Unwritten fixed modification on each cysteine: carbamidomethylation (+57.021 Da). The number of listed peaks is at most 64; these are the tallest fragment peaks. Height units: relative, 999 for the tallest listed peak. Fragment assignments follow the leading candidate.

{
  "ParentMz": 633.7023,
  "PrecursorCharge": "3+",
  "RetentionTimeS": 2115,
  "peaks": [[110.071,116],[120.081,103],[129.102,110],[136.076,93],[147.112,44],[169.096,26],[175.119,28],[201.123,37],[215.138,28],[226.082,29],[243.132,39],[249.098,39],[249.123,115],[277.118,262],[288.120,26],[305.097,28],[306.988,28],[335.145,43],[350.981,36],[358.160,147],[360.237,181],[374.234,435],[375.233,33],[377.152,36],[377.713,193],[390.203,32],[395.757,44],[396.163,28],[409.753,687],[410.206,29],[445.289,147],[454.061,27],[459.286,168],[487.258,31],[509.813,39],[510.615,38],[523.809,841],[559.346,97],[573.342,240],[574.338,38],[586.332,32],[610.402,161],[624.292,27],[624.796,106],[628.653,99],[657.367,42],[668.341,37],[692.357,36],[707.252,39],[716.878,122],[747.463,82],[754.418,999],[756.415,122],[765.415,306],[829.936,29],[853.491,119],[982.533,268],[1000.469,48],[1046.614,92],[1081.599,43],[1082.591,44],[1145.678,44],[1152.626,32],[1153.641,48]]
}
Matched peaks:
* 754.418 = y7
* 523.809 = b9^2
* 409.753 = b7^2
* 374.234 = b6^2
* 982.533 = y9
* 573.342 = b10^2
* 377.713 = y7^2
* 459.286 = b8^2
* 610.402 = b5
* 853.491 = y8
* 110.071 = imm. H
* 1046.614 = b9
* 747.463 = b6
* 1145.678 = b10
* 1081.599 = y10
* 657.367 = y6
* 586.332 = y5
* 1152.626 = y11
* 487.258 = y4
* 175.119 = y1
* 169.096 = int(PA)
Plausible peptides: {"[+42.0106]-KRIVAHAVEVPAVQSPR": "98%"}
Mods: acetylation on the N-terminus
Mass error: +0.0 ppm
Share of listed intensity explained: 61%
Species: Homo sapiens
Precursor neutral mass: 1898.085 Da
Stretches of unproven order: K1-A5, Q14-P16

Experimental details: The specimen is from Homo sapiens. These are HCD spectra.